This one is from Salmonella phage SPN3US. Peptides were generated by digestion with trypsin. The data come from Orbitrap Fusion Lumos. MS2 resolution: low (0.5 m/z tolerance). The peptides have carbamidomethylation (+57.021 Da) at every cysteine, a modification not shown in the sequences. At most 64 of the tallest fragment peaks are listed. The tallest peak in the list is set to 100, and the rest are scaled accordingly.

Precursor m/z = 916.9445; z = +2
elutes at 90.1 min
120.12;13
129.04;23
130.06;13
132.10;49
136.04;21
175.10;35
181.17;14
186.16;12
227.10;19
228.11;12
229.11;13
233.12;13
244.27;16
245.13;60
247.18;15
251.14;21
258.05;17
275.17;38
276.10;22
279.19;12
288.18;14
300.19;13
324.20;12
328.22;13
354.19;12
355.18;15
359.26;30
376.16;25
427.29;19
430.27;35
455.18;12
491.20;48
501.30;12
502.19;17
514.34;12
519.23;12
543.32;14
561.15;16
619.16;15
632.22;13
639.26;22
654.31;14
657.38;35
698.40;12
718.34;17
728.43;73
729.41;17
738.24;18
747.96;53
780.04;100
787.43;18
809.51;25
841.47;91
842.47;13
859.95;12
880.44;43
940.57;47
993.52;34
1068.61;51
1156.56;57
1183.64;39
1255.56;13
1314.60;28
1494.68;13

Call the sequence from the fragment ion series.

With m/z 916.9445 and charge 2+, the precursor has a neutral mass of 1831.874 Da.

y series | from C-terminus | start H2O + H+ (19.018):
y1 175.10: +156.08 = R
y2 288.18: +113.08 = L/I
y3 359.26: +71.08 = A
y4 430.27: +71.01 = A
y5 543.32: +113.05 = L/I
y6 657.38: +114.06 = N
y7 728.43: +71.05 = A
y8 841.47: +113.04 = L/I
y9 940.57: +99.10 = V
y10 1068.61: +128.04 = K/Q
y11 1183.64: +115.03 = D
y12 1314.60: +130.96 = M
Difference between MH+ and the last y ion: 518.28 = a stretch that the mass alone does not identify

Reading the b ions from the N-terminus, with a proton (1.007) as the start:
b2 275.17: +274.16 = a gap (could be C(+57.02) + N, or H + H, in either order)
b4 519.23: +244.06 = a gap (could be D + E, or F + P, or L/I + M, or M(+15.99) + P, in either order)

From these steps alone: <gap 274.16><gap 244.06>MD(K/Q)VLANLAALR. I and L are not distinguished.

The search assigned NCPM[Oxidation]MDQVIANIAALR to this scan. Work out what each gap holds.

Gap 274.16 -> NC[Carbamidomethyl] (274.074)
Gap 244.06 -> PM[Oxidation] (244.088)
Whole peptide: calculated 1831.874 Da, measured 1831.874.

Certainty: confident
Ion assignments:
175.10 → y1
288.18 → y2
359.26 → y3
430.27 → y4
543.32 → y5
657.38 → y6
728.43 → y7
841.47 → y8
940.57 → y9
1068.61 → y10
1183.64 → y11
1314.60 → y12
780.04 → y14++
859.95 → y15++
275.17 → b2
519.23 → b4
258.05 → b2-NH3
354.19 → b3-H2O
355.18 → b3-NH3
502.19 → b4-NH3
632.22 → b5-H2O
247.18 → a2
491.20 → a4
729.41 → y7 13C
842.47 → y8 13C